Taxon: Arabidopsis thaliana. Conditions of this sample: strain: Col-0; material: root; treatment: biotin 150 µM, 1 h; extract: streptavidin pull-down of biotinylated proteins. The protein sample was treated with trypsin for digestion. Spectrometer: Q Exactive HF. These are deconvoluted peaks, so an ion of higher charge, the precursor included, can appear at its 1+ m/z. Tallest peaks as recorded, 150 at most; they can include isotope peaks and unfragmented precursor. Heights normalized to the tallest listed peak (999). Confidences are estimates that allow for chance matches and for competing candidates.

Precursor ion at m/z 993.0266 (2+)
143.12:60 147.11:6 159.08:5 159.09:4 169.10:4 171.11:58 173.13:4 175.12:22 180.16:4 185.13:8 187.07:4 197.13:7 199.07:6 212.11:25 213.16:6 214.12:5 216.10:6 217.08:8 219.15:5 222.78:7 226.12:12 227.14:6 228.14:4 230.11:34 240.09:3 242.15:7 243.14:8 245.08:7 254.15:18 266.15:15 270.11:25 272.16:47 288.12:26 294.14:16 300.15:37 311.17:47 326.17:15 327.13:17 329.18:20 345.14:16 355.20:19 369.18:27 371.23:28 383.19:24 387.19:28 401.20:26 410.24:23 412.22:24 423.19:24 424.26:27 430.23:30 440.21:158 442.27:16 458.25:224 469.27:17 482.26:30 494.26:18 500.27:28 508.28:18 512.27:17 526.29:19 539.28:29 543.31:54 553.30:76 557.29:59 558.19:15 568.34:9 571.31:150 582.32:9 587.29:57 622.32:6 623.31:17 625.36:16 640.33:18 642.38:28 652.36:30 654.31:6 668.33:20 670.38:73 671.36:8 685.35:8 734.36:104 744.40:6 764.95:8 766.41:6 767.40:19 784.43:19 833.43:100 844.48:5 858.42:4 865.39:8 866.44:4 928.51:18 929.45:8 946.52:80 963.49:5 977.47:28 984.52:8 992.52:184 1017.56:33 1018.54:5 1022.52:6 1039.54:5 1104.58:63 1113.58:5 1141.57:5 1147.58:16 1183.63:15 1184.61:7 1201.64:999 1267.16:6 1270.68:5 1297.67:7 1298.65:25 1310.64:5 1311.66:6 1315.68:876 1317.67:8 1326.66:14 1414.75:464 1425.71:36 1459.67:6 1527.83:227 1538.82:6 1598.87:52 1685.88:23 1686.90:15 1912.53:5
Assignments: a2 = 143.12 | int. SA = 159.08 | imm W = 159.09 | b2 = 171.11 | y1 = 175.12 | int. AL = 185.13 | int. ES-H2O = 199.07 | int. LV = 213.16 | int. VN = 214.12 | int. ES = 217.08 | int. IE = 243.14 | int. ESA-H2O = 270.11 | a3 = 272.16 | int. ESA = 288.12 | b3 = 300.15 | int. VNP = 311.17 | b4-H2O = 369.18 | int. SALV = 371.23 | b4 = 387.19 | int. IESA = 401.20 | int. LVNP = 424.26 | b5-H2O = 440.21 | y3 = 458.25 | a6 = 543.31 | b6-H2O = 553.30 | b6 = 571.31 | y4 = 587.29 | a7 = 642.38 | b7-H2O = 652.36 | b7 = 670.38 | y5 = 734.36 | b8-H2O = 766.41 | b8-NH3 = 767.40 | b8 = 784.43 | y6 = 833.43 | y7-H2O = 928.51 | y7 = 946.52 | parent-NH3^2 = 984.52 | y8 = 1017.56 | b11-NH3 = 1022.52 | b11 = 1039.54 | y9 = 1104.58 | y10-H2O = 1183.63 | y10-NH3 = 1184.61 | y10 = 1201.64 | y11-H2O = 1297.67 | y11-NH3 = 1298.65 | y11 = 1315.68 | y12 = 1414.75 | b15 = 1527.83 | y14 = 1598.87 | y15 = 1685.88
Top hit: GIESALVNPSALVFEPWR
Match confidence: firm
Next best: none
Chemical formula: C92H141N23O26; Precursor mass error: -1.6 ppm; Measured neutral mass: 1984.039 Da; Order taken from the database: G1-I2, A5-L6, P16-W17